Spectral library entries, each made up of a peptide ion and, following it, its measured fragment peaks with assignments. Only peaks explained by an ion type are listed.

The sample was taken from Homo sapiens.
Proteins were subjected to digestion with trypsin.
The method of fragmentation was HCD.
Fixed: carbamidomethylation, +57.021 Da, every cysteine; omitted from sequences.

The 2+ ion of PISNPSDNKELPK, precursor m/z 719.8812
productMz = 1228.62 | intensity = 33 | label = y11; productMz = 1211.60 | intensity = 10 | label = y11-NH3; productMz = 1195.60 | intensity = 20 | label = b11
productMz = 1178.58 | intensity = 3 | label = b11-NH3; productMz = 1167.61 | intensity = 3 | label = a11; productMz = 1141.58 | intensity = 9 | label = y10
productMz = 1082.52 | intensity = 7 | label = b10; productMz = 1065.49 | intensity = 6 | label = b10-NH3; productMz = 1064.50 | intensity = 6 | label = b10-H2O
productMz = 1027.54 | intensity = 72 | label = y9; productMz = 1010.53 | intensity = 5 | label = y9-NH3; productMz = 1009.54 | intensity = 8 | label = y9-H2O
productMz = 930.49 | intensity = 14 | label = y8; productMz = 843.45 | intensity = 2 | label = y7; productMz = 728.43 | intensity = 13 | label = y6
productMz = 710.87 | intensity = 5 | label = precursor-H2O²⁺; productMz = 671.30 | intensity = 5 | label = internal PSDNKE; productMz = 614.82 | intensity = 17 | label = y11²⁺
productMz = 606.30 | intensity = 2 | label = y11-NH3²⁺; productMz = 542.26 | intensity = 15 | label = internal PSDNK; productMz = 514.27 | intensity = 31 | label = y9²⁺
productMz = 505.27 | intensity = 2 | label = y9-H2O²⁺; productMz = 492.25 | intensity = 1 | label = b5-NH3; productMz = 486.29 | intensity = 8 | label = y4
productMz = 485.27 | intensity = 3 | label = internal NKEL; productMz = 468.28 | intensity = 2 | label = y4-H2O; productMz = 414.16 | intensity = 7 | label = internal NPSD
productMz = 412.22 | intensity = 16 | label = b4; productMz = 395.19 | intensity = 6 | label = b4-NH3; productMz = 394.21 | intensity = 14 | label = b4-H2O
productMz = 384.22 | intensity = 2 | label = a4; productMz = 364.72 | intensity = 1 | label = y6²⁺; productMz = 357.25 | intensity = 15 | label = y3
productMz = 300.12 | intensity = 4 | label = internal PSD; productMz = 298.18 | intensity = 20 | label = b3; productMz = 282.11 | intensity = 4 | label = internal PSD-H2O
productMz = 280.17 | intensity = 6 | label = b3-H2O; productMz = 244.17 | intensity = 68 | label = y2; productMz = 226.16 | intensity = 21 | label = y2-H2O
productMz = 212.11 | intensity = 2 | label = internal NP; productMz = 211.14 | intensity = 43 | label = b2; productMz = 202.08 | intensity = 3 | label = internal SN
productMz = 201.12 | intensity = 3 | label = internal IS; productMz = 185.09 | intensity = 1 | label = internal PS; productMz = 183.15 | intensity = 100 | label = a2
productMz = 167.08 | intensity = 3 | label = internal PS-H2O; productMz = 157.10 | intensity = 1 | label = internal PS-CO; productMz = 147.11 | intensity = 12 | label = y1
productMz = 130.09 | intensity = 6 | label = y1-NH3; productMz = 129.10 | intensity = 21 | label = y1-H2O
Match probability: 0.99

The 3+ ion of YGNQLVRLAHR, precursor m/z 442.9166
productMz = 847.52 | intensity = 3 | label = y7-NH3; productMz = 734.44 | intensity = 5 | label = y6-NH3; productMz = 635.37 | intensity = 5 | label = y5-NH3
productMz = 582.34 | intensity = 84 | label = y10²⁺; productMz = 573.83 | intensity = 20 | label = y10-NH3²⁺; productMz = 553.83 | intensity = 26 | label = y9²⁺
productMz = 545.32 | intensity = 6 | label = y9-NH3²⁺; productMz = 497.31 | intensity = 9 | label = y8²⁺ iso1; productMz = 496.81 | intensity = 9 | label = y8²⁺
productMz = 496.30 | intensity = 8 | label = y4; productMz = 488.30 | intensity = 5 | label = y8-NH3²⁺; productMz = 478.29 | intensity = 1 | label = y4-H2O
productMz = 432.78 | intensity = 10 | label = y7²⁺; productMz = 413.21 | intensity = 1 | label = internal GNQL; productMz = 383.21 | intensity = 5 | label = y3
productMz = 376.24 | intensity = 9 | label = y6²⁺; productMz = 367.73 | intensity = 1 | label = y6-NH3²⁺; productMz = 356.19 | intensity = 2 | label = internal NQL
productMz = 335.13 | intensity = 2 | label = b3; productMz = 326.70 | intensity = 6 | label = y5²⁺; productMz = 312.18 | intensity = 4 | label = y2
productMz = 300.13 | intensity = 3 | label = internal GNQ; productMz = 295.15 | intensity = 2 | label = y2-NH3; productMz = 243.11 | intensity = 3 | label = internal NQ
productMz = 221.09 | intensity = 8 | label = b2; productMz = 193.10 | intensity = 7 | label = a2; productMz = 175.12 | intensity = 36 | label = y1
productMz = 172.07 | intensity = 2 | label = internal GN; productMz = 158.09 | intensity = 3 | label = y1-NH3; productMz = 157.11 | intensity = 2 | label = y1-H2O
productMz = 136.08 | intensity = 100 | label = immonium Y; productMz = 112.09 | intensity = 2 | label = immonium R-NH3; productMz = 110.07 | intensity = 4 | label = immonium H
Match probability: 0.99